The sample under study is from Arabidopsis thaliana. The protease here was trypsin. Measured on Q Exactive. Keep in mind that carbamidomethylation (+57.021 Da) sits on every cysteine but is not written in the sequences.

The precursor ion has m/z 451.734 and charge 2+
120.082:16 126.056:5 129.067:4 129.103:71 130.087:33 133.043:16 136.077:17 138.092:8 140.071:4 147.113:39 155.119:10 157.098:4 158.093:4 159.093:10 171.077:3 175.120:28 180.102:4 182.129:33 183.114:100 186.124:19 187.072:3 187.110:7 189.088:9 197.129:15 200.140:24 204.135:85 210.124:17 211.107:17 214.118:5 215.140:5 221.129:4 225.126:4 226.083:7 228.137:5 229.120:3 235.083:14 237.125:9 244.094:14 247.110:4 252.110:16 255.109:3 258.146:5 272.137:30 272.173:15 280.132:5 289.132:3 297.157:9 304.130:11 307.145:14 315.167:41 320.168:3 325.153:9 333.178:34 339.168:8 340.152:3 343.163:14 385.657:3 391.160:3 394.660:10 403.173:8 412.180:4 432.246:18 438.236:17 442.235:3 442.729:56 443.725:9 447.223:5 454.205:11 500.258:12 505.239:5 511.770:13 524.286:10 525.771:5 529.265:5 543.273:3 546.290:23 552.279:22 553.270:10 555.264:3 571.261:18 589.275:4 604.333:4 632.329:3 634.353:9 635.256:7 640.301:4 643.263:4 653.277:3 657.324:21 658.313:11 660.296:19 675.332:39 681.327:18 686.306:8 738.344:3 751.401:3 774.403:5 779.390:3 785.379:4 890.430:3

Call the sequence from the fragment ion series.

The precursor's neutral mass is 901.453 Da, given m/z 451.734 and charge 2+.

From the C-terminus, the y series, with water plus one proton (19.018) as its origin:
y1 147.113: +128.095 = K
y2 204.135: +57.022 = G
y3 333.178: +129.043 = E
y4 432.246: +99.068 = V
y5 546.290: +114.044 = N
y6 675.332: +129.042 = E
y7 774.403: +99.071 = V
Gap between the last y ion and the whole peptide (MH+): 128.06 = Q

So the match is QVENVEGK, and its mass works out to 901.451 Da.

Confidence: 99%
Ions assigned: y1-H2O = 129.103; y1-NH3 = 130.087; y1 = 147.113; y2-H2O = 186.124; EG internal = 187.072; y2-NH3 = 187.110; a2 = 200.140; y2 = 204.135; b2-H2O = 210.124; b2-NH3 = 211.107; NV internal = 214.118; EN-H2O internal = 226.083; b2 = 228.137; VE internal = 229.120; EN internal = 244.094; y3-H2O = 315.167; VEN-H2O internal = 325.153; y3 = 333.178; b3-H2O = 339.168; b3-NH3 = 340.152; VEN internal = 343.163; y4 = 432.246; precursor-H2O^2 = 442.729; y5-NH3 = 529.265; y5 = 546.290; b5-H2O = 552.279; b5-NH3 = 553.270; y6-H2O = 657.324; y6-NH3 = 658.313; y6 = 675.332; b6-H2O = 681.327; b7-H2O = 738.344; y7 = 774.403